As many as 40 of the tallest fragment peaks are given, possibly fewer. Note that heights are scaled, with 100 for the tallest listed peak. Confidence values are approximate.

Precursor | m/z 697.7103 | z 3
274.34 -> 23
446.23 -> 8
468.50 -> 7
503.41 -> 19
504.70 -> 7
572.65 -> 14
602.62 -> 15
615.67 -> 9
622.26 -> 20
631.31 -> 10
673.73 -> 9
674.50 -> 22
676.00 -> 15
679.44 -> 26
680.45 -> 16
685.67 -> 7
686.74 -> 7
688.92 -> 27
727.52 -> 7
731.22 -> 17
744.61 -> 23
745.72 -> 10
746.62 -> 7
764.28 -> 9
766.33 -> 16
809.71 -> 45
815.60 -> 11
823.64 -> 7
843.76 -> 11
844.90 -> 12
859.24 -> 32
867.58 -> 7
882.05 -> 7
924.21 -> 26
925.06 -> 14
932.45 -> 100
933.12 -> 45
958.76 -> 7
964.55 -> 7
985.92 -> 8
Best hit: DIETTALGAAYAAGLAVGLWK
Assignment confidence: very strong
PTMs: none | Formula: C96H151N23O29 | Error: +2.0 ppm | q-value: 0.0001 | Precursor neutral mass: 2090.109 Da | Residues whose order the peaks leave open: D1-I2, T4-A6, G8-Y11, G14-L15, L19-K21
Assigned peaks: 446.23 y3+ | 503.41 y4+ | 602.62 y5+ | 631.31 b6+ | 673.73 y6+ | 674.50 y14++ | 731.22 y15++ | 744.61 b7+ | 823.64 b18++ | 843.76 y8+ | 867.58 y18++ | 932.45 y19++ | 985.92 y10+

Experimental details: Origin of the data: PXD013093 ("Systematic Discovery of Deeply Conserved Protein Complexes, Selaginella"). Sample source (organism): Selaginella moellendorffii. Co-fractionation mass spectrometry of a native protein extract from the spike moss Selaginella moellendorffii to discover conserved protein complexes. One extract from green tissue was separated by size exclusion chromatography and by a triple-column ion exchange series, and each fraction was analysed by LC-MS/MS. Conditions of this sample: run type: fraction series; material: green tissue; extract: native protein extract, size exclusion chromatography; fraction: SEC fraction 26. The sample was digested using trypsin. The instrument in this experiment was Orbitrap Fusion Lumos. Fragment m/z values are accurate only to about 0.5.